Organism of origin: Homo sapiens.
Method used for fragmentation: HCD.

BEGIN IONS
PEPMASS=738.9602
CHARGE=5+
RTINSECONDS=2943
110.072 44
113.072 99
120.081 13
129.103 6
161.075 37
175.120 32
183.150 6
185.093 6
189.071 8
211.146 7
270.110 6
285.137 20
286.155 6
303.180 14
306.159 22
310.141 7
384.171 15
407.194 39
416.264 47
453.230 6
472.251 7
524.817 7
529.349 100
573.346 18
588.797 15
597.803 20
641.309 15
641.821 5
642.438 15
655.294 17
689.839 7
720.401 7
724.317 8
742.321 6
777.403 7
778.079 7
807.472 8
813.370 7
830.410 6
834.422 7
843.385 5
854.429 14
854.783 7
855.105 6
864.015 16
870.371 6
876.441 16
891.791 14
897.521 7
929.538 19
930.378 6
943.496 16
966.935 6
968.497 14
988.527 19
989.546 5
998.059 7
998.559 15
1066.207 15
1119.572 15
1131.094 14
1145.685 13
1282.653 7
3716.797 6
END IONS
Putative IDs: {"MPAHFSDSAQTEAC[Carbamidomethyl]YHMLSRPQPPPDPLLLQR": "fairly high"}
Chemical formula: C161H248N46O48S3
Calculated monoisotopic mass: 3689.7541 Da
Precursor error: +2.8 ppm
Intensity explained: 43%
Observed mass: 3689.765 Da
Order not shown by the fragments: M1-Y15, S19-Q22, P24-P27
What each peak is: 110.072 (H immonium) | 120.081 (F immonium) | 175.120 (y1) | 286.155 (y2-17) | 303.180 (y2) | 306.159 (int(PAH)) | 310.141 (int(PPD)) | 416.264 (y3) | 453.230 (int(PAHF)) | 524.817 (y9^2) | 529.349 (y4) | 573.346 (y10^2) | 642.438 (y5) | 655.294 (int(PAHFSD)) | 807.472 (y14^2) | 864.015 (y15^2) | 929.538 (y16^2) | 989.546 (y17-17^2) | 998.059 (y17^2) | 998.559 (y17^2+i) | 1145.685 (y10)